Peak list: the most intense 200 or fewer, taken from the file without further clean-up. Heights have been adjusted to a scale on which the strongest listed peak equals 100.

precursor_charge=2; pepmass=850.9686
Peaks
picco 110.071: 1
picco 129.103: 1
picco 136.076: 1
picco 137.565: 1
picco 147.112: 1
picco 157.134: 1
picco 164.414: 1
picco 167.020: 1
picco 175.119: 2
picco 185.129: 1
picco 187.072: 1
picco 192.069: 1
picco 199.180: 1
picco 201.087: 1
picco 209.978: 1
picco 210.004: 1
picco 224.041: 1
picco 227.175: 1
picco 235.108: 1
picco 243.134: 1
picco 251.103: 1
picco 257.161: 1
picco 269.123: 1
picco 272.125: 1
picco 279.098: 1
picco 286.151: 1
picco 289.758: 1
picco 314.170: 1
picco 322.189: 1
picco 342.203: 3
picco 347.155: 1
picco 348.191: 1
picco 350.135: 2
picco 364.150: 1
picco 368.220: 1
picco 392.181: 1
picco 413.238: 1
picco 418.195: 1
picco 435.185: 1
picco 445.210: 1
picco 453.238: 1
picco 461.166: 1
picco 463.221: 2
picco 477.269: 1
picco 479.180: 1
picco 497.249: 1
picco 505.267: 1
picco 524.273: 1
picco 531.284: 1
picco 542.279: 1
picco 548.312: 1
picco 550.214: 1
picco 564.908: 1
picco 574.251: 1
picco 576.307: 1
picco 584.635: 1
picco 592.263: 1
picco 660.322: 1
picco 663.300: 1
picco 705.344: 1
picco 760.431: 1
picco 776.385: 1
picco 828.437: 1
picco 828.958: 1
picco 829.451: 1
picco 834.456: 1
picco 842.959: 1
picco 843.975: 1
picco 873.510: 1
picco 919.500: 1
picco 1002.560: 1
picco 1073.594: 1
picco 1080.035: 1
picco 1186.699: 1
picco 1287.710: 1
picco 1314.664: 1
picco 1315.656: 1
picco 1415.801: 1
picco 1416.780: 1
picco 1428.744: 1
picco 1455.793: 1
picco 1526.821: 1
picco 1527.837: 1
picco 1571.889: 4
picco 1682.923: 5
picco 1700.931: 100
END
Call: ERQTLAEITSNALVR
Match confidence: 0.60
Other contenders: something unlisted, 0.40
Observed mass: 1699.923 Da
What each peak is:
mz,ion
175.119,y1
257.161,y2-NH3
269.123,b2-NH3
286.151,b2
497.249,b4-H2O
760.431,y7
828.437,b7
873.510,y8
1002.560,y9
1073.594,y10
1186.699,y11
1287.710,y12
1314.664,b12
1315.656,b12 isotope
1415.801,y13
1526.821,b14
1527.837,b14 isotope
1571.889,y14
1700.931,precursor

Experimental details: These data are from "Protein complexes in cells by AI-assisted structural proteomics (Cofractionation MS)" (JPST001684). Taxon: Bacillus subtilis subsp. subtilis str. 168. Recorded for this sample: strain: 168. Digestion was done with trypsin. Instrument: Q Exactive.